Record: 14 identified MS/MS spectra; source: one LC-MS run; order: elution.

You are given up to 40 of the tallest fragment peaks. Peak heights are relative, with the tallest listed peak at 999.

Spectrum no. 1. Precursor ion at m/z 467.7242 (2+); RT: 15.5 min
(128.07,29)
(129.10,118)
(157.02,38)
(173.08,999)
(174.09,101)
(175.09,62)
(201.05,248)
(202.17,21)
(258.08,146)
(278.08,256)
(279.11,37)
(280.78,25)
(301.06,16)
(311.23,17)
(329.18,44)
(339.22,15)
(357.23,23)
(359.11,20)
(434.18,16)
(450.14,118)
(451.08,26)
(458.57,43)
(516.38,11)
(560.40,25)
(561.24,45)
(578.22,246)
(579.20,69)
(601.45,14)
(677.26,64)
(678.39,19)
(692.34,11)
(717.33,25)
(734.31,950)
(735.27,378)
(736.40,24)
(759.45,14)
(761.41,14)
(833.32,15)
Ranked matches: {"TVGVQGDCR": "probable"}
Fragment ions: 175.09 y1+ | 278.08 y2+ | 450.14 y4+ | 578.22 y5+ | 677.26 y6+ | 734.31 y7+ | 201.05 b2+ | 258.08 b3+ | 357.23 b4+ | 157.02 y1-H2O+ | 561.24 y5-NH3+ | 280.78 y5-H2O++ | 717.33 y7-NH3+ | 339.22 b4-H2O+ | 173.08 a2+ | 329.18 a4+ | 451.08 y4+ 13C | 579.20 y5+ 13C | 678.39 y6+ 13C | 735.27 y7+ 13C

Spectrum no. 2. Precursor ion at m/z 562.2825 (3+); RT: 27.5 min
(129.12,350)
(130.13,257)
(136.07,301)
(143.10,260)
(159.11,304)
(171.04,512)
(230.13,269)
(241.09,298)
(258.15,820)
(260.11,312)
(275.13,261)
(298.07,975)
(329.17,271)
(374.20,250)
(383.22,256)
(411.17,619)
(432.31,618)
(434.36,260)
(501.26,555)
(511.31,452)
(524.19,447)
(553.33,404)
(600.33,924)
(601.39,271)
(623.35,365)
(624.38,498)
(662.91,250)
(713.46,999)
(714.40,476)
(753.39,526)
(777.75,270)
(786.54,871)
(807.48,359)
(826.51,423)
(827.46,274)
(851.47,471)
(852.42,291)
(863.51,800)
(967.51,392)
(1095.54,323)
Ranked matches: {"IGSCTQQDVELHVQK": "probable"}
Fragment ions: 275.13 y2+ | 374.20 y3+ | 511.31 y4+ | 624.38 y5+ | 753.39 y6+ | 967.51 y8+ | 1095.54 y9+ | 662.91 y11++ | 786.54 y14++ | 171.04 b2+ | 258.15 b3+ | 129.12 y1-H2O+ | 241.09 b3-NH3+ | 143.10 a2+ | 230.13 a3+

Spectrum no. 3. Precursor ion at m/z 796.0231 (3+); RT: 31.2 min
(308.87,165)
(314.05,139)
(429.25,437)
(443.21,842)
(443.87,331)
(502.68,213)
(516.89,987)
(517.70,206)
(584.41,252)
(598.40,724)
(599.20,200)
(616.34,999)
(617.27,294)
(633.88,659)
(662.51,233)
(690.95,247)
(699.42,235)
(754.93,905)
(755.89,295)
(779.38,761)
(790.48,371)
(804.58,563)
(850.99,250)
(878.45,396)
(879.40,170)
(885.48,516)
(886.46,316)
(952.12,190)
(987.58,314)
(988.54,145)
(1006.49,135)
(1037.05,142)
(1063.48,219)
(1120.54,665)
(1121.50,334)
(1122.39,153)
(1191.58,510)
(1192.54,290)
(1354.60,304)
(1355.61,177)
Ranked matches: {"TREEECHFYAGGQVYPGEASR": "probable"}
Fragment ions: 616.34 y6+ | 308.87 y6++ | 779.38 y7+ | 878.45 y8+ | 1006.49 y9+ | 1063.48 y10+ | 1120.54 y11+ | 1191.58 y12+ | 1354.60 y13+ | 885.48 b7+ | 443.21 b7++ | 516.89 b8++ | 598.40 b9++ | 633.88 b10++ | 662.51 b11++ | 690.95 b12++ | 754.93 b13++ | 804.58 b14++ | 617.27 y6+ 13C | 879.40 y8+ 13C | 886.46 b7+ 13C | 1121.50 y11+ 13C | 1192.54 y12+ 13C | 1355.61 y13+ 13C

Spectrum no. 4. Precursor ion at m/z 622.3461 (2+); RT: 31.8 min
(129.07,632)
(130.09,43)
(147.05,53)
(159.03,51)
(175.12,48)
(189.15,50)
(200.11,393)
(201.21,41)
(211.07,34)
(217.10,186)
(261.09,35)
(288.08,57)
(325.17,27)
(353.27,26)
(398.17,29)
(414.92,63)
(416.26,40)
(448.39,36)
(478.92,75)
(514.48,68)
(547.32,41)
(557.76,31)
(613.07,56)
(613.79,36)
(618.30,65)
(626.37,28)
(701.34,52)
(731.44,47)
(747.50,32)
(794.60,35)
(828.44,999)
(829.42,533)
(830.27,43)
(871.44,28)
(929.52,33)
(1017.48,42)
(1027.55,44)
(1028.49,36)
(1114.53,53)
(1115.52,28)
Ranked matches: {"SEAKPLAVCLGR": "probable"}
Fragment ions: 175.12 y1+ | 547.32 y5+ | 618.30 y6+ | 731.44 y7+ | 828.44 y8+ | 414.92 y8++ | 478.92 y9++ | 1027.55 y10+ | 514.48 y10++ | 217.10 b2+ | 288.08 b3+ | 416.26 b4+ | 626.37 b6+ | 398.17 b4-H2O+ | 189.15 a2+ | 871.44 a9+ | 829.42 y8+ 13C | 1028.49 y10+ 13C

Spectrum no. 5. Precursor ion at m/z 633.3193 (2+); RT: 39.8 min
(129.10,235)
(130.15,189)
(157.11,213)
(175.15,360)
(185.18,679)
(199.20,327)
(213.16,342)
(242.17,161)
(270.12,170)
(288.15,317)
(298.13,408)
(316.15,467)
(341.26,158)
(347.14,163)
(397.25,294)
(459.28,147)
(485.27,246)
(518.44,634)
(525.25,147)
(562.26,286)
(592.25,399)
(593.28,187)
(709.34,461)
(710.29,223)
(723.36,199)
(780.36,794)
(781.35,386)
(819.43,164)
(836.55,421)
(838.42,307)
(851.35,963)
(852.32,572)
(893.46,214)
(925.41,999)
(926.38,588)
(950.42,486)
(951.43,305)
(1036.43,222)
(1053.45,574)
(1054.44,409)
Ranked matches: {"VLQSEFCNAVR": "probable"}
Fragment ions: 175.15 y1+ | 459.28 y4+ | 562.26 y5+ | 709.34 y6+ | 838.42 y7+ | 925.41 y8+ | 1053.45 y9+ | 213.16 b2+ | 341.26 b3+ | 157.11 y1-H2O+ | 1036.43 y9-NH3+ | 185.18 a2+ | 893.46 a8+ | 710.29 y6+ 13C | 926.38 y8+ 13C | 1054.44 y9+ 13C

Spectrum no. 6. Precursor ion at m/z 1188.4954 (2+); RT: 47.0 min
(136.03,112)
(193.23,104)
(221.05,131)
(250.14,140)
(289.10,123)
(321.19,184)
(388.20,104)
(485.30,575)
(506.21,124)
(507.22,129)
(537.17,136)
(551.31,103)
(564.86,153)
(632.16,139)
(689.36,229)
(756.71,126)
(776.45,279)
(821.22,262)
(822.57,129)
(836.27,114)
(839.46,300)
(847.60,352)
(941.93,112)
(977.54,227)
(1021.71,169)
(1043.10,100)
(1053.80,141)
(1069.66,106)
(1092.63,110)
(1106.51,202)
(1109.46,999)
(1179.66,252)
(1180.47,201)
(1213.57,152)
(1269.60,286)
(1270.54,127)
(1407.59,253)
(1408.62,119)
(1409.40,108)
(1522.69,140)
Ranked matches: {"GYDSAGVGFDGGNDKDWEANACK": "probable"}
Fragment ions: 250.14 y2+ | 321.19 y3+ | 506.21 y5+ | 821.22 y7+ | 1407.59 y13+ | 1522.69 y14+ | 941.93 y18++ | 977.54 y19++ | 221.05 b2+ | 551.31 b6+ | 1069.66 y21-H2O++ | 632.16 b7-H2O+ | 689.36 b8-H2O+ | 836.27 b9-H2O+ | 193.23 a2+ | 136.03 Y immonium | 1408.62 y13+ 13C

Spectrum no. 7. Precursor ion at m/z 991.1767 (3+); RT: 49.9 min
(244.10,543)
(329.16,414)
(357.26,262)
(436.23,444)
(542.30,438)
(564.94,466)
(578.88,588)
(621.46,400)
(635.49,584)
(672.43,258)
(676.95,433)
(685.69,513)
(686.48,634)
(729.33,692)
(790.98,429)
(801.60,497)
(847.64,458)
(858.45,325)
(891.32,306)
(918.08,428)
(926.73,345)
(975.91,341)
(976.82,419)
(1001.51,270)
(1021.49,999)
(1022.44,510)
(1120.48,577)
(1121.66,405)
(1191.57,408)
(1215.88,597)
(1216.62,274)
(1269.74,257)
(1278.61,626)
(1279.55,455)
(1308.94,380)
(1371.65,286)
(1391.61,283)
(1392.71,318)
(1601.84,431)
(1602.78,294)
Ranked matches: {"GADINAPDKHHITPLLSAVYEGHVSCVK": "probable"}
Fragment ions: 436.23 y4+ | 672.43 y6+ | 729.33 y7+ | 858.45 y8+ | 1021.49 y9+ | 1120.48 y10+ | 1191.57 y11+ | 1278.61 y12+ | 1391.61 y13+ | 1601.84 y15+ | 801.60 y15++ | 1215.88 y22++ | 244.10 b3+ | 357.26 b4+ | 542.30 b6+ | 578.88 b11++ | 1269.74 b12+ | 635.49 b12++ | 790.98 b15++ | 847.64 b16++ | 891.32 b17++ | 926.73 b18++ | 975.91 b19++ | 1001.51 b10-H2O+ | 1022.44 y9+ 13C | 1121.66 y10+ 13C | 1279.55 y12+ 13C | 1602.78 y15+ 13C

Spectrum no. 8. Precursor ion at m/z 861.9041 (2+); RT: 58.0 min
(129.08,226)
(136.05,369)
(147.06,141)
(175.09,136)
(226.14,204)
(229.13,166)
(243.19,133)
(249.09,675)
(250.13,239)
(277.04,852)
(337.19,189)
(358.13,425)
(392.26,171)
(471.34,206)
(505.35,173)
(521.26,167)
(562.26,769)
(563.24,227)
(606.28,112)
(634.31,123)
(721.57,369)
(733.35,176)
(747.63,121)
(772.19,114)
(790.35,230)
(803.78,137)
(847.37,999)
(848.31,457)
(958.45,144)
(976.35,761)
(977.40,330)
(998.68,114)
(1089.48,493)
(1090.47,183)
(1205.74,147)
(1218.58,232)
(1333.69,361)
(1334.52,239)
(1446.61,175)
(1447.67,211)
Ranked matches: {"LYLDELEGGGNPGASCK": "probable"}
Fragment ions: 147.06 y1+ | 250.13 y2+ | 337.19 y3+ | 562.26 y6+ | 733.35 y8+ | 790.35 y9+ | 847.37 y10+ | 976.35 y11+ | 1089.48 y12+ | 1218.58 y13+ | 1333.69 y14+ | 1446.61 y15+ | 277.04 b2+ | 505.35 b4+ | 634.31 b5+ | 129.08 y1-H2O+ | 358.13 y8-H2O++ | 958.45 y11-H2O+ | 249.09 a2+ | 606.28 a5+ | 136.05 Y immonium | 563.24 y6+ 13C | 848.31 y10+ 13C | 977.40 y11+ 13C | 1090.47 y12+ 13C | 1334.52 y14+ 13C

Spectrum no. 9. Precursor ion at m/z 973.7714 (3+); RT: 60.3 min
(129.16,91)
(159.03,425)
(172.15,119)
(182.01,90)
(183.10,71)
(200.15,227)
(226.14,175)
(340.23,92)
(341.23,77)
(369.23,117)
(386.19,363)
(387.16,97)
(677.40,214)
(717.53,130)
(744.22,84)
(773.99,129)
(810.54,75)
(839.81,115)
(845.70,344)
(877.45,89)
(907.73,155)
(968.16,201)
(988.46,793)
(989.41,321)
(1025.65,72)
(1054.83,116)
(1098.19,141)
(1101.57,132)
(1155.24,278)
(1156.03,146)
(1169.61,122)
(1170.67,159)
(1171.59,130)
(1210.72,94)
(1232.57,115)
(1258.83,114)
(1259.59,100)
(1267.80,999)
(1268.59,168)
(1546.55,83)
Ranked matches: {"QAWPQNSSSCGTEGTFHLPVDTGTENR": "probable"}
Fragment ions: 677.40 y6+ | 988.46 y9+ | 1101.57 y10+ | 744.22 y13++ | 1054.83 y20++ | 1098.19 y21++ | 1155.24 y22++ | 1267.80 y24++ | 845.70 y24+++ | 200.15 b2+ | 386.19 b3+ | 717.53 b14++ | 182.01 b2-H2O+ | 369.23 b3-NH3+ | 172.15 a2+ | 907.73 y25+++ or y17-NH3++ | 159.03 W immonium | 387.16 b3+ 13C | 989.41 y9+ 13C

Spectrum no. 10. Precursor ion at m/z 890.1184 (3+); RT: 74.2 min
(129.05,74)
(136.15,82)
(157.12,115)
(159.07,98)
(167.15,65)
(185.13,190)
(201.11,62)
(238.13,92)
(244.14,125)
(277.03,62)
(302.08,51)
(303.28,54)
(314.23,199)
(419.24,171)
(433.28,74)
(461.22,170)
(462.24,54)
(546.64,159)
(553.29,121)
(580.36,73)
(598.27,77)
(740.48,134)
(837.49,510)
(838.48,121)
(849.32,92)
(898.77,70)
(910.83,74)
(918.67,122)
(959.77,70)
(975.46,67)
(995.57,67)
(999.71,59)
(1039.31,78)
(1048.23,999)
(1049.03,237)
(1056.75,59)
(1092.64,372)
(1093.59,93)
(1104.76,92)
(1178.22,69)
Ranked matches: {"ALEFIPSDQQNEMVRELDGHVLK": "probable"}
Fragment ions: 553.29 y5+ | 277.03 y5++ | 898.77 y15++ | 999.71 y17++ | 1048.23 y18++ | 1104.76 y19++ | 1178.22 y20++ | 185.13 b2+ | 314.23 b3+ | 461.22 b4+ | 129.05 y1-H2O+ | 167.15 b2-H2O+ | 740.48 b7-H2O+ | 157.12 a2+ | 462.24 b4+ 13C

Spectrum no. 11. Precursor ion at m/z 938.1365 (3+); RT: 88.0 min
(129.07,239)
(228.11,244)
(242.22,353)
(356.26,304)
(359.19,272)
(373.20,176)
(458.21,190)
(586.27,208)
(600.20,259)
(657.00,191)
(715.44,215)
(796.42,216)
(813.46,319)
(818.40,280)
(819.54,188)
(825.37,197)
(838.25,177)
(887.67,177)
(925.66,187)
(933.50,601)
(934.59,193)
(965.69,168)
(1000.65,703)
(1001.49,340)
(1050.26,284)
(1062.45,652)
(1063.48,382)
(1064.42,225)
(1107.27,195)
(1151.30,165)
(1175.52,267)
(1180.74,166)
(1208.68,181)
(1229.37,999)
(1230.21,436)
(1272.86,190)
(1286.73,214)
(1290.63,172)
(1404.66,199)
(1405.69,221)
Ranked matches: {"AGINPFNVPEKQLNDIEDCDLNVVR": "probable"}
Fragment ions: 373.20 y3+ | 715.44 y6+ | 818.40 y7+ | 933.50 y8+ | 1062.45 y9+ | 1175.52 y10+ | 1290.63 y11+ | 1404.66 y12+ | 887.67 y15++ | 1000.65 y17++ | 1050.26 y18++ | 1180.74 y20++ | 1229.37 y21++ | 129.07 b2+ | 242.22 b3+ | 356.26 b4+ | 813.46 b8+ | 796.42 b8-NH3+ | 600.20 b6+ or y5+ | 1107.27 y19++ or b20++ | 934.59 y8+ 13C | 1063.48 y9+ 13C

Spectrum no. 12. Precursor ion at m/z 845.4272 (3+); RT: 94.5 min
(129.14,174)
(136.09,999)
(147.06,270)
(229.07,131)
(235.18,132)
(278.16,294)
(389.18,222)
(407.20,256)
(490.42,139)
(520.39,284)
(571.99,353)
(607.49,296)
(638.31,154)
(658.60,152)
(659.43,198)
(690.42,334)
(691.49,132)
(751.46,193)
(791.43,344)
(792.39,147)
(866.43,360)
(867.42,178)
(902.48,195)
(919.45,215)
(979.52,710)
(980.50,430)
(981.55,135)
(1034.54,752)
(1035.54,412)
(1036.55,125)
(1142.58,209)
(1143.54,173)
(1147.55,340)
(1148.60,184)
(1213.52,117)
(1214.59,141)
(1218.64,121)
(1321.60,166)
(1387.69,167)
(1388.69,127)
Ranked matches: {"AATTGHVIDIYACALDQTGLLEMK": "probable"}
Fragment ions: 147.06 y1+ | 278.16 y2+ | 407.20 y3+ | 520.39 y4+ | 690.42 y6+ | 791.43 y7+ | 919.45 y8+ | 1034.54 y9+ | 1147.55 y10+ | 1218.64 y11+ | 1321.60 y12+ | 638.31 b7+ | 751.46 b8+ | 866.43 b9+ | 979.52 b10+ | 490.42 b10++ | 1142.58 b11+ | 571.99 b11++ | 1213.52 b12+ | 607.49 b12++ | 1387.69 b14+ | 129.14 y1-H2O+ | 389.18 y3-H2O+ | 902.48 y8-NH3+ | 136.09 Y immonium | 691.49 y6+ 13C | 792.39 y7+ 13C | 867.42 b9+ 13C | 980.50 b10+ 13C | 1035.54 y9+ 13C | 1143.54 b11+ 13C | 1148.60 y10+ 13C | 1388.69 b14+ 13C

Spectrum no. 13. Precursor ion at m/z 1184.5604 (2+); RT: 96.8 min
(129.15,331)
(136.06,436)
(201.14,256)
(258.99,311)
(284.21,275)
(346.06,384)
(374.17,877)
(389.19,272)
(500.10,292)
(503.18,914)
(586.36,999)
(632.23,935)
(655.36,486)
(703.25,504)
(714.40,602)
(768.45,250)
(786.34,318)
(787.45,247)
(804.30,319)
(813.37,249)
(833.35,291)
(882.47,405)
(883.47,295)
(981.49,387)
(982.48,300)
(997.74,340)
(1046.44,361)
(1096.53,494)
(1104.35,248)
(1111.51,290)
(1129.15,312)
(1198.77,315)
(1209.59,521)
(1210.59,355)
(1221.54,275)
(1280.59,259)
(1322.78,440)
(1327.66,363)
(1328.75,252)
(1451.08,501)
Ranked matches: {"[+42.0106]-CDIEEATNQLLDVNLHENQK": "probable"}
Fragment ions: 389.19 y3+ | 655.36 y5+ | 768.45 y6+ | 882.47 y7+ | 981.49 y8+ | 1096.53 y9+ | 1209.59 y10+ | 1322.78 y11+ | 833.35 y14++ | 374.17 b3+ | 503.18 b4+ | 632.23 b5+ | 703.25 b6+ | 804.30 b7+ | 1046.44 b9+ | 1111.51 b19++ | 129.15 y1-H2O+ | 786.34 b7-H2O+ | 346.06 a3+ | 883.47 y7+ 13C | 982.48 y8+ 13C | 1210.59 y10+ 13C

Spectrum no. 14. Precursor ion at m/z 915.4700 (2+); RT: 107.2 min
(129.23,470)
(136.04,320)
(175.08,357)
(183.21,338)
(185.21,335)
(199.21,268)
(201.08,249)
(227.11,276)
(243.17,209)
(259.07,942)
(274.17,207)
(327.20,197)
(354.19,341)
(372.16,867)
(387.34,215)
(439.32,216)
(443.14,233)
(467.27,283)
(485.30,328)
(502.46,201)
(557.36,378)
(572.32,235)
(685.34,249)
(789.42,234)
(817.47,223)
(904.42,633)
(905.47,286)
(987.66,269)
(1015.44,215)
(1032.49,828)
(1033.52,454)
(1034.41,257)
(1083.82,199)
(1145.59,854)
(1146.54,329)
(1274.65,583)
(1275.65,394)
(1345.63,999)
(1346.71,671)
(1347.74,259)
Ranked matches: {"EELIAELQDCEGLIVR": "probable"}
Fragment ions: 175.08 y1+ | 274.17 y2+ | 387.34 y3+ | 557.36 y5+ | 789.42 y7+ | 904.42 y8+ | 1032.49 y9+ | 1145.59 y10+ | 1274.65 y11+ | 1345.63 y12+ | 259.07 b2+ | 372.16 b3+ | 485.30 b4+ | 685.34 b6+ | 1015.44 y9-NH3+ | 354.19 b3-H2O+ | 467.27 b4-H2O+ | 905.47 y8+ 13C | 1033.52 y9+ 13C | 1146.54 y10+ 13C | 1275.65 y11+ 13C | 1346.71 y12+ 13C

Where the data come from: Origin (species): Homo sapiens. The study asks whether the two splice isoforms of CDC42, the ubiquitous (CDC42u) and the brain isoform (CDC42b), bind different partners. GFP-tagged constitutively active forms of each isoform, and a GFP-only control, were expressed in HEK cells and pulled down with GFP-Trap beads. Co-precipitated proteins were identified by LC-MS/MS with 4 replicates per condition. GFP-Trap pull-down from transfected HEK cell lysates, on-bead trypsin/LysC digestion, C18 StageTip desalting; nanoLC C18 50 cm, 100 min gradient, Orbitrap Fusion with HCD and ion-trap MS/MS; Sequest HT/Proteome Discoverer search results (.msf). Conditions of this sample: strain: HEK; material: cell lysate; extract: GFP-Trap immunoprecipitation, on-bead trypsin/LysC digest; time: 2 days after transfection. Digestion enzyme: trypsin. The mass spectrometer used was Orbitrap Fusion, with HCD as the fragmentation method. Fragment tolerance: 0.5 m/z.